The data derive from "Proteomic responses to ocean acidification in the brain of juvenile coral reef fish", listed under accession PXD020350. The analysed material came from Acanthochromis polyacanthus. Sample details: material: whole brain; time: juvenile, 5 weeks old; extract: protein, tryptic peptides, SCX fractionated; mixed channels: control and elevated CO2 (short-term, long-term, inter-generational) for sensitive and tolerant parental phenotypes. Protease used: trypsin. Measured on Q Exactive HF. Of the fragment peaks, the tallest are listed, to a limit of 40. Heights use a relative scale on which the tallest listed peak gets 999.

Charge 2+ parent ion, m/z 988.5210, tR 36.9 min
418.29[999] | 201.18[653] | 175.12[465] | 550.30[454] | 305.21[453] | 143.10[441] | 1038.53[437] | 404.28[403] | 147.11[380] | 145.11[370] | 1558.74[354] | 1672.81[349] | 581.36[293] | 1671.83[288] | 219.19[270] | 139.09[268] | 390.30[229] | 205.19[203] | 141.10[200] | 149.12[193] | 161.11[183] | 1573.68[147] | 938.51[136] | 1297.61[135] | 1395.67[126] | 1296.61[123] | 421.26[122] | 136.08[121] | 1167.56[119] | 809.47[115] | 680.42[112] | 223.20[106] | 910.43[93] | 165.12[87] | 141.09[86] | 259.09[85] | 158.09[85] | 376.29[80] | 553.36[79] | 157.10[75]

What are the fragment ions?
ion	m/z
y1 +R	175.12
y3 +FV	421.26
y4 +E	550.30
y8	1038.53
y9 +E	1167.56
y10 +E	1296.61
y11 +V	1395.67
y12 +Y	1558.74
b1 +[iTRAQ8plex]-I	418.29
b2 +Y	581.36
b3 +V	680.42
b4 +E	809.47
b5 +E	938.51
y1-NH3	158.09
a1	390.30
a2	553.36
internal EE	259.09
immonium Y	136.08
whole tag	305.21
y10 M+1	1297.61

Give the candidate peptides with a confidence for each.
[iTRAQ8plex]-IYVEEPLYDEFVR, confident

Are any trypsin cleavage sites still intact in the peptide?
None.

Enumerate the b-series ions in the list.
b1, b2, b3, b4 and b5.